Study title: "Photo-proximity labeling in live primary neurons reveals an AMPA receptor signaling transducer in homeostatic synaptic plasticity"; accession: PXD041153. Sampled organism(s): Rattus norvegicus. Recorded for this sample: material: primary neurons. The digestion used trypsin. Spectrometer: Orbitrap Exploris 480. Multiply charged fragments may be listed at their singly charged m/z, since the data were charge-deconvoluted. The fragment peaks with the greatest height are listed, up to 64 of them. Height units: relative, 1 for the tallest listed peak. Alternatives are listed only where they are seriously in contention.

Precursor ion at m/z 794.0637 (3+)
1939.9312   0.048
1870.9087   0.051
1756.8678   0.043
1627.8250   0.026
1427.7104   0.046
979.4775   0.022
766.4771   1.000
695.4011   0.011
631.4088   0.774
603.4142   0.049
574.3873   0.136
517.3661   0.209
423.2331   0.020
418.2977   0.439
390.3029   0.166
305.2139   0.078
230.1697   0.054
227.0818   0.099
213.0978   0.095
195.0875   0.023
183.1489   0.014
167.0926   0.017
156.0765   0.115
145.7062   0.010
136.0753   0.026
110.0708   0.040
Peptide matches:
1. (tmtpro)-FERPTYEAELSENSPIGH (very likely)
PTMs: a TMTpro tag on the N-terminus
Chemical formula: C99[13C]7H159N25[15N]2O35
Precursor mass error: +1.1 ppm
Explained intensity: 18%
Peptide ends: one end was not made by the enzyme
Explained peaks: 156.08: y1 +H, 213.10: y2 +G, 423.23: y4 +PI, 1427.71: b9, 1627.83: b11 +LS, 1756.87: b12 +E, 1870.91: b13 +N, 979.48: b14++ +S, 195.09: y2-H2O, 1939.93: b14-H2O, 110.07: immonium H, 136.08: immonium Y, 305.21: whole tag